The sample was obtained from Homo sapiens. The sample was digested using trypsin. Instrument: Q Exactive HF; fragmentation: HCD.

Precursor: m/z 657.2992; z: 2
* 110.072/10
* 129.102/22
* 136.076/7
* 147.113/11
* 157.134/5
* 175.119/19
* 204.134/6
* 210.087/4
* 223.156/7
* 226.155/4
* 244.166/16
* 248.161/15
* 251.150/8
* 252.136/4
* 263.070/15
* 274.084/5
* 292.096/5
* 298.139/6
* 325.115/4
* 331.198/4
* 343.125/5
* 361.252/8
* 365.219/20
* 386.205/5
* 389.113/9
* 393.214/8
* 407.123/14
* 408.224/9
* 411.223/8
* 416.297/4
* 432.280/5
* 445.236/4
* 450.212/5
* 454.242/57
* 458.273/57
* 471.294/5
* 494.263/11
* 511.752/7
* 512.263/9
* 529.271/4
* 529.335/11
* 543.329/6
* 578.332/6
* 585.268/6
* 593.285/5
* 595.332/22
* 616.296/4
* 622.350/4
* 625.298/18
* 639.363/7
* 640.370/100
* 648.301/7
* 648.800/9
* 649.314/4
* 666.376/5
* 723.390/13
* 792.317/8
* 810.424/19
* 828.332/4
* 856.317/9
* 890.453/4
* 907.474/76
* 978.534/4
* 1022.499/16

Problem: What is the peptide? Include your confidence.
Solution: GSM[Oxidation]DPSGAHPSVR, very strong

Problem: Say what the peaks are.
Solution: 907.474: y(9) | 454.242: y(9)(2+) | 458.273: y(4) | 595.332: y(5) | 175.119: y(1) | 810.424: y(8) | 625.298: precursor-CH4SO(2+) | 1022.499: y(10) | 263.070: int(M[Oxidation]D) | 407.123: b(4) | 723.390: y(7) | 110.072: immonium H | 856.317: b(9) | 648.800: precursor-H2O(2+) 13C | 389.113: b(4)-H2O | 511.752: y(10)(2+) | 648.301: precursor-H2O(2+) | 585.268: y(11)(2+) | 450.212: int(PSGAH) | 666.376: y(6) | 343.125: b(4)-CH4SO | 274.084: b(3)-H2O | 292.096: b(3) | 890.453: y(9)-NH3 | 445.236: y(9)-H2O(2+) | 828.332: a(9)

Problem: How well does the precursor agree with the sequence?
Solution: Theoretical m/z 657.2988; mass error +0.6 ppm.

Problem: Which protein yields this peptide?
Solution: KH domain-containing, RNA-binding, signal transduction-associated protein 1 (KHDRBS1, Q07666), residues 19 to 31.

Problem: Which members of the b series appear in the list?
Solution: b3, b4 and b9.

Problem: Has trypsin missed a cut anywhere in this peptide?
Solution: No.